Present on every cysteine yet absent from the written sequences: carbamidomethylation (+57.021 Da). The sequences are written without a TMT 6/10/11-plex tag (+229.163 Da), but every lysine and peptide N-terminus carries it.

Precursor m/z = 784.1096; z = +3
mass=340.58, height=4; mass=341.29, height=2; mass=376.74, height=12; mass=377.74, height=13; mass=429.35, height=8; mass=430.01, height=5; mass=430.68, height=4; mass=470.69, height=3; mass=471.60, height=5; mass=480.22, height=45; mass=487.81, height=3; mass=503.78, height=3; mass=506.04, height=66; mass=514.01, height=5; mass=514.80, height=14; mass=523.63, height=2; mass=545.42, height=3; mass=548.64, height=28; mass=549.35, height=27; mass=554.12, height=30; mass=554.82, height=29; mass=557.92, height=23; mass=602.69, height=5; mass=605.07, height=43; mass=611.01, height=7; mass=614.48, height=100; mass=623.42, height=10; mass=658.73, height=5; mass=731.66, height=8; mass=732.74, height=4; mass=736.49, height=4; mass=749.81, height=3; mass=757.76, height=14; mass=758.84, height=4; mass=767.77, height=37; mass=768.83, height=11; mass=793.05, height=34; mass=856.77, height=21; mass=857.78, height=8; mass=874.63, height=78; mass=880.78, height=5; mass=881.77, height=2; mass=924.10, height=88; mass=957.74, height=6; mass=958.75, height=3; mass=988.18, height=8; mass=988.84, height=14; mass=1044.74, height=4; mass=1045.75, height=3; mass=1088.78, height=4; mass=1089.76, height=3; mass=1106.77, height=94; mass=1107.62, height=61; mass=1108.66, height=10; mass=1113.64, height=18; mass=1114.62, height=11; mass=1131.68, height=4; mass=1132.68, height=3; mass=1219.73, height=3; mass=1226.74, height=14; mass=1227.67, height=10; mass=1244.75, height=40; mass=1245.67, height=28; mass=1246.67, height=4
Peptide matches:
1. GEIEVVTSSLPELYVEK - confident, 99%
Molecular formula: C101[13C]8H178N20[15N]2O34
Calculated monoisotopic mass: 2349.3085 Da
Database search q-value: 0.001
From protein: Periodic tryptophan protein 2 homolog (PWP2, Q15269)
Organism: Homo sapiens
Neutral mass: 2349.307 Da
Order not fixed by the main ion series: G1-E4, P11-E12, Y14-E16
Fragment matches: {"y_1": 376.74, "b_8-18(2+)": 514.01, "y_7(2+)": 554.12, "b_4": 658.73, "y_4-18": 749.81, "b_5": 757.76, "b_5 M+1": 758.84, "y_4": 767.77, "y_4 M+1": 768.83, "b_6": 856.77, "b_6 M+1": 857.78, "y_5": 880.78, "y_5 M+1": 881.77, "b_7": 957.74, "b_7 M+1": 958.75, "b_16(2+)": 988.18, "b_8": 1044.74, "b_8 M+1": 1045.75, "y_7-18": 1088.78, "y_7": 1106.77, "y_7 M+1": 1107.62, "b_9": 1131.68, "b_9 M+1": 1132.68, "b_10": 1244.75, "b_10 M+1": 1245.67}

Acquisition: Source species: Homo sapiens. Peptides were produced with trypsin as the protease. Instrument and fragmentation method: Orbitrap Fusion Lumos, CID. Expect fragment mass errors of up to 0.5 m/z.